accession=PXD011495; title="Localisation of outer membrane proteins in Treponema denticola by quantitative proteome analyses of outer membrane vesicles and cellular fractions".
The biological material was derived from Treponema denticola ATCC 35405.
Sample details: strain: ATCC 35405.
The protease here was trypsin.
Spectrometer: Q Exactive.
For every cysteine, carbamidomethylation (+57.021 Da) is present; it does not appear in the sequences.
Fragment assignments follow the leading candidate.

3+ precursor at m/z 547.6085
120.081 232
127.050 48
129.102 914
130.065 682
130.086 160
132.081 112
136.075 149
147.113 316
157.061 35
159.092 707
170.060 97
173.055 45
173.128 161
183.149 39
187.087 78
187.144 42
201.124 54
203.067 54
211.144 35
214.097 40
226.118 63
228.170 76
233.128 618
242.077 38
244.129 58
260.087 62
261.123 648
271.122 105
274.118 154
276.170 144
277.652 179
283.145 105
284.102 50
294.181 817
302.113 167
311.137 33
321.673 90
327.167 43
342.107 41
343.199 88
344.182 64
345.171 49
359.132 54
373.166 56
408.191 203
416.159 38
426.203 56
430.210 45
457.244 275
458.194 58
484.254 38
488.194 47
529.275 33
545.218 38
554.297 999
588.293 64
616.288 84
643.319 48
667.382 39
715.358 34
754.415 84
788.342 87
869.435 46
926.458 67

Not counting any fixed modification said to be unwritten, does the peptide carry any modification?
No, nothing to report.

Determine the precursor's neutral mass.
1639.804 Da, calculated as (m/z − 1.00728) × 3.

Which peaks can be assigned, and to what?
F immonium: 120.081
y1-H2O: 129.102
y1-NH3: 130.086
Y immonium: 136.075
y1: 147.113
W immonium: 159.092
int. GD: 173.055
int. SL-CO: 173.128
int. SL: 201.124
int. DS: 203.067
b2-NH3: 211.144
b2: 228.170
int. PY-CO: 233.128
int. GDS-H2O: 242.077
int. KD: 244.129
int. GDS: 260.087
int. PY: 261.123
int. DW-CO: 274.118
y2-H2O: 276.170
y4^2: 277.652
int. YF-CO: 283.145
y2: 294.181
int. DW: 302.113
int. YF: 311.137
b3: 343.199
int. WW-CO: 345.171
int. WGD: 359.132
int. WW: 373.166
int. PYF: 408.191
int. KDW: 430.210
y3: 457.244
int. DWW: 488.194
b4: 529.275
y4: 554.297
int. KDWW: 616.288
y5: 667.382
b5: 715.358
y6: 754.415
y7: 869.435
y8: 926.458

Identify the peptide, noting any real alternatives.
VKDWWGDSLPYFK
Match probability: 0.99

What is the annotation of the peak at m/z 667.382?
m/z 667.382 = y5; the last 5 residues (LPYFK), charge 1+.

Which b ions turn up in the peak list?
b2, b3, b4 and b5.

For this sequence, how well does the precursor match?
The m/z calculates to 547.6084, so the error is +0.1 ppm.

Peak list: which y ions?
y1, y2, y3, y4, y5, y6, y7 and y8.